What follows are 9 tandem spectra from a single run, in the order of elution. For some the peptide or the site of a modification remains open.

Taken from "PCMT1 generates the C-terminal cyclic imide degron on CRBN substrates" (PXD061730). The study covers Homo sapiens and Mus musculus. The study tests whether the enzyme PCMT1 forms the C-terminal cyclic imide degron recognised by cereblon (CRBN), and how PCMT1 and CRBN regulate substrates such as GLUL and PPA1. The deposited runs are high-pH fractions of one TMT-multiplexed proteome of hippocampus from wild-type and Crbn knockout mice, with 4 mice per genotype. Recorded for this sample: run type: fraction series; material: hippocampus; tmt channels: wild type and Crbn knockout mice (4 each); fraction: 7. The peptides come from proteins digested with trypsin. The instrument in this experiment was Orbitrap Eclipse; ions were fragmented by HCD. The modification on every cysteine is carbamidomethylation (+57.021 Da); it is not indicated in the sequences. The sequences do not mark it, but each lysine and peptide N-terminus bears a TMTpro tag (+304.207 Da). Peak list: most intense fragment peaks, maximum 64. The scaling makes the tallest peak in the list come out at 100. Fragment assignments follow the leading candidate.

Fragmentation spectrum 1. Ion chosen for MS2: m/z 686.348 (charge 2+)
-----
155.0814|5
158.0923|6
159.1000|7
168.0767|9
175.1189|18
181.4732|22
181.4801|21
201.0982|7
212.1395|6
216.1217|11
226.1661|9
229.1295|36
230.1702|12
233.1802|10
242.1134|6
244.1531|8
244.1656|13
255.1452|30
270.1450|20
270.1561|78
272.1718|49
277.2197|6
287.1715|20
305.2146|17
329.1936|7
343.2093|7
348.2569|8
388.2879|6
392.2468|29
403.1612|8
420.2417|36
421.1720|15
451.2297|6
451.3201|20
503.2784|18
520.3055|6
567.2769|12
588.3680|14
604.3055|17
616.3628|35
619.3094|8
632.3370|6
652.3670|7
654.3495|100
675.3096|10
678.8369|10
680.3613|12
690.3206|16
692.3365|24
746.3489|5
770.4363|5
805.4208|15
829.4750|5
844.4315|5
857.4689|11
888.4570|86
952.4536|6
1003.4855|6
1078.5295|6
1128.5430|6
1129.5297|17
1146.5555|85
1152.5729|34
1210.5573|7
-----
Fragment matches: y1 +R = 175.12; y2 +P = 272.17; y6 = 692.34; y7 +L = 805.42; y8 +M[+15.9949] = 952.45; b1 +D = 420.24; b2 +M[+15.9949] = 567.28; b3 +L = 680.36; y1-NH3 = 158.09; y2-NH3 = 255.15; y6-NH3 = 675.31; y8-CH4SO = 888.46; b2-CH4SO = 503.28; b3-CH4SO = 616.36; a1 = 392.25; a3 = 652.37; precursor-CH4SO 2+ = 654.35; P[+15.9949]GSY internal = 421.17; cleaved tag = 305.21
Sequences that fit:
- DM[+15.9949]LP[+15.9949]GSYPR [low, 60%]
- none of these [low, 40%]

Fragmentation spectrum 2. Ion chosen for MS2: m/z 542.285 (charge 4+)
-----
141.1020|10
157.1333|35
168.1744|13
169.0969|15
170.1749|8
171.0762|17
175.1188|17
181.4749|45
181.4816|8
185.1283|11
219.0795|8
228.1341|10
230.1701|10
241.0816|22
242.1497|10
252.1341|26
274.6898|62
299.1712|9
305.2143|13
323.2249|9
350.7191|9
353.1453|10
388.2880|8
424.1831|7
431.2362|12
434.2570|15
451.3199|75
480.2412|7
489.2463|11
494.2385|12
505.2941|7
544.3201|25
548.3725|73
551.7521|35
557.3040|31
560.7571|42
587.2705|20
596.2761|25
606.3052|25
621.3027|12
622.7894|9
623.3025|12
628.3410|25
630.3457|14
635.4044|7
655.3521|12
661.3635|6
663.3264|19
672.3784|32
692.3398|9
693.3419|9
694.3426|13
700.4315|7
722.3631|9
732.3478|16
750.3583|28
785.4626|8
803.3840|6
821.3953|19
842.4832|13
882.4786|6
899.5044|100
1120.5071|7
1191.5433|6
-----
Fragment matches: no ion series assigned
Sequences that fit: none found

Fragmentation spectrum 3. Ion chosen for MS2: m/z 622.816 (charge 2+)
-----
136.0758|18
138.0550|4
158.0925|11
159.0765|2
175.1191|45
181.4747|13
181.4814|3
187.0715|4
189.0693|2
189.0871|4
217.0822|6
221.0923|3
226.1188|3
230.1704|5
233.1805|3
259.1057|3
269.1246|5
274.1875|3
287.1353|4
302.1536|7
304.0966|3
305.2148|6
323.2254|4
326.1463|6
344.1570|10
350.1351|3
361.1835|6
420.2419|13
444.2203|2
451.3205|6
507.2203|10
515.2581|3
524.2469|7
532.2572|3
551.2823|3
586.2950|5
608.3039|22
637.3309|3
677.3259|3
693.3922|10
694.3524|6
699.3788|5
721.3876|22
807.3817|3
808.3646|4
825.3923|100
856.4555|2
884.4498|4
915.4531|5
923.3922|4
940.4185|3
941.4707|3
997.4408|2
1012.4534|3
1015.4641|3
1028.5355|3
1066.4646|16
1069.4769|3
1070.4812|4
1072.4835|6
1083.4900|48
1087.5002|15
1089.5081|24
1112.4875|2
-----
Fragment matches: y1 +R = 175.12; y3 +GE = 361.18; y4 +Y = 524.25; y5 +L = 637.33; y6 +G = 694.35; y7 +M = 825.39; b1 +N[+0.9840] = 420.24; b2 +M = 551.28; b3 +G = 608.30; b4 +L = 721.39; b5 +Y = 884.45; b6 +G = 941.47; y1-NH3 = 158.09; y2-NH3 = 287.14; y3-NH3 = 344.16; y4-NH3 = 507.22; y6-NH3 = 677.33; y7-H2O = 807.38; y7-NH3 = 808.36; a4 = 693.39; a5 = 856.46; GE-CO internal = 159.08; GE internal = 187.07; MG internal = 189.07; YG internal = 221.09; MGL internal = 302.15; YGE internal = 350.14; immonium Y = 136.08; cleaved tag = 305.21
Sequences that fit:
- N[+0.9840]MGLYGER [high, 99%]
Matched intensity: 60%
Bonds covered: 7 of 7
Order not fixed by the main ion series: none

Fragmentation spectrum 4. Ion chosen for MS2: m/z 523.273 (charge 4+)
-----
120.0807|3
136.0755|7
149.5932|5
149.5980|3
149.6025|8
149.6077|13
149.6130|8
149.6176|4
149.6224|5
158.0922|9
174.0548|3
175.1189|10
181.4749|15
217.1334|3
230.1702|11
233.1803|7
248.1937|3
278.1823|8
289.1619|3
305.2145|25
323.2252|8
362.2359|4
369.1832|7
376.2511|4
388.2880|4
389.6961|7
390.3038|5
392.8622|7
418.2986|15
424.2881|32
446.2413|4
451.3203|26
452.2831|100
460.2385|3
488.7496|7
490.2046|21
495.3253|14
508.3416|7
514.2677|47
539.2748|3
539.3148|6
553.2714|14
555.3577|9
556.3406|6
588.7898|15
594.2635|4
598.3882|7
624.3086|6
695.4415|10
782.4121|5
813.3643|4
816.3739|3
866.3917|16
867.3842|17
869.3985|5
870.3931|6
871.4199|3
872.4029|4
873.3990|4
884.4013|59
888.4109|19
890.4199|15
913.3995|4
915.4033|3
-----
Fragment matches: y1 +K = 451.32; y2 +F = 598.39; y3 +P = 695.44; b1 +G = 362.24; b5 = 782.41; b6 2+ +H = 460.24; b7 2+ +G = 488.75; b8 2+ +E = 553.27; b8 3+ = 369.18; b9 2+ +A = 588.79; b9 3+ = 392.86; b10 2+ +A = 624.31; immonium F = 120.08; cleaved tag = 305.21
Sequences that fit:
- GPHADHGEAAM[+15.9949]PFK with an M+1 precursor [fairly high, 90%]
Matched intensity: 19%
Bonds covered: 10 of 13
Order not fixed by the main ion series: P2-D5

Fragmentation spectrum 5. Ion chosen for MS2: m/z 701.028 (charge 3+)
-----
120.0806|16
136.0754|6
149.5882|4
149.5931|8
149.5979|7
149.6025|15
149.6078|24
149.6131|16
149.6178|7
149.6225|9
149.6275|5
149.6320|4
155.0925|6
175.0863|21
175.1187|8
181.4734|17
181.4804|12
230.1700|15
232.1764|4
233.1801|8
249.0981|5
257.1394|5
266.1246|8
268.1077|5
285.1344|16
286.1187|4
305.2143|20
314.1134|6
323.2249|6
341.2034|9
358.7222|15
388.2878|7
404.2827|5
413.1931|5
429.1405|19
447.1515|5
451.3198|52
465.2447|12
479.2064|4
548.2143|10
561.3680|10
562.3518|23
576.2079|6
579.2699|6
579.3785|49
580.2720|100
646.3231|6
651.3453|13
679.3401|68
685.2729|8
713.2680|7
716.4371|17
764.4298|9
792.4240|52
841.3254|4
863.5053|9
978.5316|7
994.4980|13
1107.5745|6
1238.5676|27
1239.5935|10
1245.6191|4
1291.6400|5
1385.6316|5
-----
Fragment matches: y1 +K = 451.32; y2 +Q = 579.38; y3 +H = 716.44; y3 2+ = 358.72; y4 +F = 863.51; y5 +D = 978.53; y6 +E = 1107.57; b1 +C = 465.24; b2 +D = 580.27; b3 +V = 679.34; b4 +L = 792.42; b5 +W[+15.9949] = 994.50; b7 +ED = 1238.57; b8 +F = 1385.63; y2-H2O = 561.37; y2-NH3 = 562.35; y7-H2O = 1291.64; y7-H2O 2+ = 646.32; a3 = 651.35; a4 = 764.43; FH-CO internal = 257.14; HQ internal = 266.12; FH internal = 285.13; FHQ internal = 413.19; W[+15.9949]ED-H2O internal = 429.14; W[+15.9949]ED internal = 447.15; immonium F = 120.08; cleaved tag = 305.21
Sequences that fit:
- CDVLW[+15.9949]EDFHQK [fairly high, 90%]
Matched intensity: 66%
Bonds covered: 10 of 10
Order not fixed by the main ion series: none

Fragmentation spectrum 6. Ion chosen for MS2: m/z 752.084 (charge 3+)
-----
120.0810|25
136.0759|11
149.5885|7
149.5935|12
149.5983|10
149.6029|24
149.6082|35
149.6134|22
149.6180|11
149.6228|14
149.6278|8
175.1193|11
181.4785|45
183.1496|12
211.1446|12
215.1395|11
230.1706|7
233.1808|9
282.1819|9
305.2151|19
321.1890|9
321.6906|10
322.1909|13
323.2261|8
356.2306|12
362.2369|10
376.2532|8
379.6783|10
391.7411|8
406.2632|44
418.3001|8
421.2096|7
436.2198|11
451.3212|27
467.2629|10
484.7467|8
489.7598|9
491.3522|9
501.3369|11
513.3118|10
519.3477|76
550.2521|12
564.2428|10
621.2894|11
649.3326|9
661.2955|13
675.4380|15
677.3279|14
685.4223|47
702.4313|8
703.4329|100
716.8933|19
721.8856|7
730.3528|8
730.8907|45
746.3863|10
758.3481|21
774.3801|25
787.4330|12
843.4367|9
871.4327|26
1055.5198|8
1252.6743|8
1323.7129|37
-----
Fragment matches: y2 +VP = 215.14; b1 +T = 406.26; b2 +L = 519.35; b4 +PS = 703.43; b9 = 1252.67; b10 +A = 1323.71; b11 2+ +H = 730.89; b12 2+ +L = 787.43; b2-H2O = 501.34; b4-H2O = 685.42; b11-H2O 2+ = 721.89; a2 = 491.35; a4 = 675.44; PLA internal = 282.18; AHL internal = 322.19; PPPE internal = 421.21; PLAGQ internal = 467.26; PPPEE internal = 550.25; PEEAH internal = 564.24; PPPEEA internal = 621.29; PPEEAH internal = 661.30; PEEAHL internal = 677.33; cleaved tag = 305.22
Sequences that fit:
- TLPSPPPEEAHLPLAGQVP [fairly high, 90%]
Matched intensity: 49%
Bonds covered: 8 of 18
Order not fixed by the main ion series: P3-S4, P5-E9, P13-Q17, V18-P19

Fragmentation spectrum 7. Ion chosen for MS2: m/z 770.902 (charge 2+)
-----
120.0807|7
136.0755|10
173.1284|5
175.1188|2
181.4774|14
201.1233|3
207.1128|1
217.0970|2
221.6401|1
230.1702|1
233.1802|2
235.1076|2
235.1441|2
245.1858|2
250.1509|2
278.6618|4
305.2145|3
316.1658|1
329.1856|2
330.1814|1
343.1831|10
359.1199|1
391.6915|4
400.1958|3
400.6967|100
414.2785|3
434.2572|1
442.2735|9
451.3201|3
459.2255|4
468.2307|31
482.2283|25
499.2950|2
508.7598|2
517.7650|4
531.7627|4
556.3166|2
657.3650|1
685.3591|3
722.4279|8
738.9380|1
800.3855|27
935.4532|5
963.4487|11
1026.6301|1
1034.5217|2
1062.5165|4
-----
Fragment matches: y2 +LL = 245.19; b1 +H = 442.27; b2 +G = 499.30; b3 +G = 556.32; b4 +E = 685.36; b5 +D = 800.39; b5 2+ = 400.70; b6 +Y = 963.45; b6 2+ = 482.23; b7 +V = 1062.52; b7 2+ = 531.76; b5-H2O 2+ = 391.69; a1 = 414.28; a4 = 657.37; a6 = 935.45; a7 = 1034.52; SL-CO internal = 173.13; SL internal = 201.12; FS-CO internal = 207.11; FS-H2O internal = 217.10; FS internal = 235.11; GGED internal = 359.12; immonium F = 120.08; immonium Y = 136.08; cleaved tag = 305.21
Sequences that fit:
- HGGEDYVFSLL [high, 99%]
Matched intensity: 71%
Bonds covered: 8 of 10
Order not fixed by the main ion series: F8-S9

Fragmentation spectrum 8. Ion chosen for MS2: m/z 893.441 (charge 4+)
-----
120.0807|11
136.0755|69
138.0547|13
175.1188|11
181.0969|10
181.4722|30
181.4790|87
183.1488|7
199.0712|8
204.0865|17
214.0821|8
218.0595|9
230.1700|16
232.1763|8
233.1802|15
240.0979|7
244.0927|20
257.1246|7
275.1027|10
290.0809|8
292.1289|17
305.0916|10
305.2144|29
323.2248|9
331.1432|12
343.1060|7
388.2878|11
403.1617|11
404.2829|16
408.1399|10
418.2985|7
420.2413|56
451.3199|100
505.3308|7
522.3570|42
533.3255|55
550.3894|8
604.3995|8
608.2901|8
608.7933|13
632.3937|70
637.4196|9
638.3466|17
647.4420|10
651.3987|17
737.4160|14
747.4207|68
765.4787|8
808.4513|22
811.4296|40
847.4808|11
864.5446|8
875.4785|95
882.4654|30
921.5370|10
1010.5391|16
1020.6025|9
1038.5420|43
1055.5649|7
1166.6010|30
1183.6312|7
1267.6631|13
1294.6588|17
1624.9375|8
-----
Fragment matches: y1 +K = 451.32; y2 +A = 522.36; y3 +E = 651.40; y4 +C = 811.43; y5 +A = 882.47; y9 = 1267.66; b1 +D = 420.24; b2 +L = 533.33; b3 +V = 632.39; b4 +D = 747.42; b5 +Q = 875.48; b6 +Y = 1038.54; b7 +Q = 1166.60; b8 +Q = 1294.66; a2 = 505.33; a3 = 604.40; a5 = 847.48; CG internal = 218.06; DQ internal = 244.09; QQ internal = 257.12; CE internal = 290.08; QY internal = 292.13; SCG internal = 305.09; CGL internal = 331.14; YED internal = 408.14; immonium Y = 136.08; cleaved tag = 305.21
Sequences that fit:
- DLVDQYQQYEDASCGLLSGLQACEAK with an M+1 precursor [high, 99%]
Matched intensity: 65%
Bonds covered: 14 of 25
Order not fixed by the main ion series: Y9-L17, S18-Q21

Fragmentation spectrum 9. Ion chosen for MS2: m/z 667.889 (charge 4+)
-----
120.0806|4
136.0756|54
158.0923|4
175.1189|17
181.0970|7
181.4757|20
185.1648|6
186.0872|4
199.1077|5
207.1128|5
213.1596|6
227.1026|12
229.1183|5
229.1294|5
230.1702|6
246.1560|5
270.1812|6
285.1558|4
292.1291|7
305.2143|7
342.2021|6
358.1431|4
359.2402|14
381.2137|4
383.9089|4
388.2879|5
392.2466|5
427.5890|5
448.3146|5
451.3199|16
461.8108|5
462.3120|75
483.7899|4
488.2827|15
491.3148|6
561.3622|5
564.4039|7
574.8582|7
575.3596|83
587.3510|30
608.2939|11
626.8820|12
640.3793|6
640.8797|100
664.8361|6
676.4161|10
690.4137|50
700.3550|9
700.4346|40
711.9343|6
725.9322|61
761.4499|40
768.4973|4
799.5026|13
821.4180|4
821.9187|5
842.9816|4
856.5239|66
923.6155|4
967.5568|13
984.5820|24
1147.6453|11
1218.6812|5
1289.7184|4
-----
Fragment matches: y1 +R = 175.12; y2 +A = 246.16; y3 +L = 359.24; y4 +E = 488.28; y5 +V = 587.35; y6 +L = 700.43; y7 +V = 799.50; y8 +G = 856.52; y9 +Q = 984.58; y10 +Y = 1147.65; y11 +A = 1218.68; y12 +A = 1289.72; b1 +S = 392.25; b2 +V = 491.31; b3 +K = 923.62; b3 2+ = 462.31; b5 2+ +PE = 575.36; b6 2+ +M = 640.88; b7 2+ +V = 690.41; b8 2+ +A = 725.93; b9 2+ +A = 761.45; b10 2+ +Y = 842.98; y1-NH3 = 158.09; y2-NH3 = 229.13; y9-NH3 = 967.56; y9-H2O 2+ = 483.79; VL-CO internal = 185.16; QG internal = 186.09; PE-CO internal = 199.11; VL internal = 213.16; PE internal = 227.10; VE internal = 229.12; GVL internal = 270.18; QGV internal = 285.16; YQ internal = 292.13; LVE internal = 342.20; PEM internal = 358.14; immonium Y = 136.08; cleaved tag = 305.21
Sequences that fit:
- SVKPEMVAAYQGVLVELAR [high, 99%]
Matched intensity: 82%
Bonds covered: 17 of 18
Order not fixed by the main ion series: P4-E5